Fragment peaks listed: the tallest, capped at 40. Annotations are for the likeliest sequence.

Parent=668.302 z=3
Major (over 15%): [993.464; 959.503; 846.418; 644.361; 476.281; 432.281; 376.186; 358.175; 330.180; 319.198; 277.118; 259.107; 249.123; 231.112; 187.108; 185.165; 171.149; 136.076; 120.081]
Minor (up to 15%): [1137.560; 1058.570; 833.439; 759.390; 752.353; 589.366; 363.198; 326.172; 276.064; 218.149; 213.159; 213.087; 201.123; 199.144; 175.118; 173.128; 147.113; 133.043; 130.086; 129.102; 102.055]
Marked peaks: 136.08 is Y immonium; 993.46 is y8; 476.28 is y4; 175.12 is y1; 363.20 is y3; 833.44 is y7; 133.04 is C(cam) immonium; 589.37 is y5; 102.06 is E immonium
Candidate: NSIGTDC[+57.0215]YVC[+57.0215]DEIITSR
P(correct): 90%
Formula: C81H131N23O32S2; Monoisotopic mass: 2001.8772 Da; Bond coverage: 6 of 16; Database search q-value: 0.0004; Measured neutral mass: 2001.884 Da
Likely co-fragmented peptide: EFVISDPDITAK (2+, m/z 667.85): 147.11 is y1; 218.15 is y2; 277.12 is b2; 319.20 is y3; 376.19 is b3; 432.28 is y4; 644.36 is y6; 759.39 is y7; 846.42 is y8; 959.50 is y9; 1058.57 is y10

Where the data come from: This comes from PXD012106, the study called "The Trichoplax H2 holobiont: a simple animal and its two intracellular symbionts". Species: Trichoplax sp. H2. enzyme=trypsin. Recorded with HCD fragmentation (instrument: Q Exactive).